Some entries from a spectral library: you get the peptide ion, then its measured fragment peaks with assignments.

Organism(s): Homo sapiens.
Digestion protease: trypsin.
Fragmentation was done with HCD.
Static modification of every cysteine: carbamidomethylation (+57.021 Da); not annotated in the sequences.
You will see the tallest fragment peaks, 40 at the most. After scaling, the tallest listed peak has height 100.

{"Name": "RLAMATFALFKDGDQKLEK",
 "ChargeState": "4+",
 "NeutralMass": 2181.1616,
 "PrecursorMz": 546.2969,
 "peak_list": [[120.081, 100, "Imm-F"], [129.102, 79, "y1-H2O"], [130.086, 16, "y1-NH3"], [147.113, 27, "y1"], [157.133, 19], [175.119, 18], [199.180, 25], [219.112, 17, "internal FA"], [221.129, 17], [233.164, 19], [276.156, 22, "y2"], [276.171, 21, "internal FK"], [314.686, 15, "y5-NH3²⁺"], [341.229, 39, "b3"], [373.212, 21], [389.239, 16, "y3"], [472.269, 75, "b4"], [515.312, 37, "a5"], [530.784, 36, "y9²⁺"], [538.307, 21], [543.306, 82, "b5"], [600.328, 15], [604.318, 41, "y10²⁺"], [609.310, 32], [616.359, 23, "a6"], [626.343, 59, "b6-H2O"], [644.353, 90, "b6"], [652.363, 16], [652.699, 20], [660.859, 24, "y11²⁺"], [674.395, 16], [696.378, 39, "y12²⁺"], [763.429, 15, "a7"], [791.423, 32, "b7"], [817.440, 24, "y7"], [862.458, 23, "b8"], [914.458, 21, "y8-H2O"], [932.466, 67, "y8"], [1060.561, 31, "y9"], [1207.625, 16, "y10"]]}
Chance of being right: 0.99

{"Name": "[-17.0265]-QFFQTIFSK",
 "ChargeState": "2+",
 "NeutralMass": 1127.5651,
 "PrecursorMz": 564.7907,
 "peak_list": [[101.071, 6, "Imm-Q"], [110.071, 3], [120.081, 100, "Imm-F"], [123.080, 1], [129.102, 12, "y1-H2O"], [130.065, 5], [130.086, 8, "y1-NH3"], [133.086, 5], [136.076, 5], [147.112, 13, "y1"], [149.059, 1], [165.102, 7], [175.119, 6], [201.123, 4], [206.117, 9], [212.102, 4, "internal QT-H2O"], [215.138, 4, "internal TI"], [216.134, 3, "y2-H2O"], [230.113, 2, "internal QT"], [231.113, 9, "a2"], [234.144, 20, "y2"], [242.149, 3], [259.107, 3, "b2"], [276.133, 7, "internal FQ"], [353.199, 3, "y6-H2O²⁺"], [381.213, 23, "y3"], [406.175, 5, "b3"], [423.200, 2, "internal FFQ"], [428.260, 1], [494.298, 7, "y4"], [541.348, 2], [595.345, 20, "y5"], [617.273, 9, "b5-H2O"], [662.360, 3], [688.366, 4], [705.391, 4, "y6-H2O"], [706.379, 12, "y6-NH3"], [723.403, 7, "y6"], [787.459, 1], [835.429, 2]]}
Chance of being right: 0.99

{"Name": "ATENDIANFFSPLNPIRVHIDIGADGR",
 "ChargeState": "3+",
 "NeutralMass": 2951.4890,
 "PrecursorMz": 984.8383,
 "peak_list": [[145.097, 10, "a2"], [155.081, 10, "b2-H2O"], [175.118, 10, "y1"], [203.102, 8, "internal TE-CO"], [230.076, 12, "internal ND"], [231.097, 9, "internal TE"], [232.140, 100, "y2"], [244.091, 10, "internal EN"], [284.124, 17, "b3-H2O"], [341.109, 13, "internal END-H2O"], [359.119, 21, "internal END"], [460.165, 18, "internal TEND"], [475.225, 13, "y5"], [513.193, 11, "b5-H2O"], [514.175, 12, "b5-NH3"], [531.202, 34, "b5"], [588.308, 88, "y6"], [609.246, 10], [616.290, 9], [693.415, 10], [709.894, 13, "y13²⁺"], [863.467, 8, "y16-NH3²⁺"], [871.986, 30, "y16²⁺"], [915.503, 47, "y17²⁺"], [989.033, 73, "y18²⁺"], [1062.570, 54, "y19²⁺"], [1111.075, 8, "y20-NH3²⁺"], [1119.590, 71, "y20²⁺"], [1146.589, 17, "y21-NH3²⁺"], [1155.108, 82, "y21²⁺"], [1160.583, 14], [1211.650, 31, "y22²⁺"], [1269.150, 11], [1326.176, 11, "y24²⁺"], [1502.237, 8], [1511.811, 9], [1650.858, 13], [1651.856, 15], [1721.910, 21], [1834.988, 9]]}
Chance of being right: 0.99

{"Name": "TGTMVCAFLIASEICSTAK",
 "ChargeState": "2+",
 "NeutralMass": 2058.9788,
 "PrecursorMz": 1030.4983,
 "peak_list": [[110.071, 8], [120.081, 48, "Imm-F"], [126.055, 8], [129.102, 30, "y1-H2O"], [130.086, 15, "y1-NH3"], [136.075, 17], [138.055, 8], [147.112, 16, "y1"], [159.092, 17], [175.119, 16], [201.123, 12, "y2-NH3"], [204.086, 8], [242.113, 31, "b3-H2O"], [260.124, 41, "b3"], [297.156, 21], [315.166, 16], [363.165, 11], [373.154, 33, "b4-H2O"], [379.143, 14, "internal CAF"], [391.162, 27, "b4"], [406.229, 17, "y4"], [410.170, 25], [462.240, 12, "a5"], [472.221, 20, "b5-H2O"], [490.234, 8, "b5"], [566.261, 33, "y5"], [679.344, 18, "y6"], [703.283, 7, "b7-H2O"], [850.356, 16, "b8-H2O"], [895.419, 45, "y8"], [896.410, 16], [963.439, 12, "b9-H2O"], [966.456, 100, "y9"], [1079.541, 59, "y10"], [1080.530, 22], [1192.621, 44, "y11"], [1339.692, 32, "y12"], [1410.705, 16], [1411.711, 17], [1570.756, 32, "y14"]]}
Chance of being right: 0.99

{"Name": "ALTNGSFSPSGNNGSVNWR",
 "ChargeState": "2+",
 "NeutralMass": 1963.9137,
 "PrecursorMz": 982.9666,
 "peak_list": [[120.081, 21, "Imm-F"], [129.103, 9], [136.076, 10], [138.055, 10], [147.113, 9], [157.134, 8, "a2"], [175.119, 27, "y1"], [185.129, 12, "b2"], [215.138, 13, "internal LT"], [216.098, 7, "internal TN"], [228.134, 7], [244.093, 19], [357.179, 8], [361.197, 13, "y2"], [363.188, 8], [475.243, 11, "y3"], [500.213, 10], [526.258, 6, "b6-H2O"], [585.365, 22], [637.811, 10], [638.298, 12], [678.285, 27], [709.330, 6], [714.344, 11], [718.361, 8, "y6"], [723.225, 7], [798.384, 7], [807.884, 8], [861.435, 8], [933.942, 8], [952.890, 7], [964.542, 33], [965.947, 7], [1003.466, 8, "y9"], [1015.550, 8], [1187.557, 100, "y11"], [1274.596, 72, "y12"], [1316.676, 11], [1421.657, 19, "y13"], [1534.875, 8]]}
Chance of being right: 0.99